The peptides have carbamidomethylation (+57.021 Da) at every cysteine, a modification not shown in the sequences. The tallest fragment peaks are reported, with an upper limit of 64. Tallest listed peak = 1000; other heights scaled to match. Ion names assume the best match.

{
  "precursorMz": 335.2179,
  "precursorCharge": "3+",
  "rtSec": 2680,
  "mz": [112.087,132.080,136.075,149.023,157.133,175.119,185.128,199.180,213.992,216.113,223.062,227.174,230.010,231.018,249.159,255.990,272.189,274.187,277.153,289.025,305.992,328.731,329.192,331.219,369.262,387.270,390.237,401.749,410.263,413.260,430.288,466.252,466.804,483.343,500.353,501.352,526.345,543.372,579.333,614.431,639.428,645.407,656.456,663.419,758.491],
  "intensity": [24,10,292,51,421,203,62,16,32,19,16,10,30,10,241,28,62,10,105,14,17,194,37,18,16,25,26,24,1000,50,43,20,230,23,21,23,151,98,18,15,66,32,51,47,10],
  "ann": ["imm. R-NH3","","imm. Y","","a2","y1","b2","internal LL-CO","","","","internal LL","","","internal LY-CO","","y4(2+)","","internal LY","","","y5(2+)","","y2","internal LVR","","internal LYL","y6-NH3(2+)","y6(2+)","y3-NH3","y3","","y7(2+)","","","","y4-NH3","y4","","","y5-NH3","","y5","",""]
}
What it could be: {"ALYLLVRR": "99%"}
PTMs: none
Molecular formula: C47H82N14O10
Monoisotopic mass: 1002.6338 Da
Mass error: -2.0 ppm
Explained intensity: 87%
Protein: Antigen peptide transporter 2 (TAP2, Q03519)
Location: 374-381
Stretches of unproven order: none

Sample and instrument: The sample derives from Homo sapiens. The proteins underwent trypsin digestion. The data were collected using HCD fragmentation.